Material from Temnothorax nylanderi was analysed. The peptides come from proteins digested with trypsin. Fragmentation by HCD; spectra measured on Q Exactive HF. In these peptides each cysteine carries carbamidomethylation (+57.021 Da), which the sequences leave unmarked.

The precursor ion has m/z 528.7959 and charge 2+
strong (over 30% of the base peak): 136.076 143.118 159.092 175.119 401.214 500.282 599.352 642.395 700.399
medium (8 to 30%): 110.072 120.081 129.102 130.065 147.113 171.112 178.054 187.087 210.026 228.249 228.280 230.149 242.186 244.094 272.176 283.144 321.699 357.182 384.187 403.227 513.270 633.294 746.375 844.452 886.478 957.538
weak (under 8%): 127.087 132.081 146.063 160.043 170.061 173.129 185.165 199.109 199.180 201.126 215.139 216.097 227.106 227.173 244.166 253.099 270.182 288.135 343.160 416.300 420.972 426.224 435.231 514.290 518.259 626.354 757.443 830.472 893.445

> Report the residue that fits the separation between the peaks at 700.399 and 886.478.
Subtraction gives 186.079, which matches the residue mass of tryptophan (W) (186.079).

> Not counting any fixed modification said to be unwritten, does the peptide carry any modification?
None.

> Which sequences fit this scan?
GLWTVVPER
Assignment confidence: 99%

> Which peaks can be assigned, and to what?
143.118 = a2, 159.092 = immonium W, 171.112 = b2, 175.119 = y1, 288.135 = internal-WT, 384.187 = y3-NH3, 401.214 = y3, 435.231 = y7-NH3++, 500.282 = y4, 599.352 = y5, 700.399 = y6, 886.478 = y7

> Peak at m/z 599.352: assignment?
m/z 599.352: y5, the last 5 residues (VVPER), charge 1+.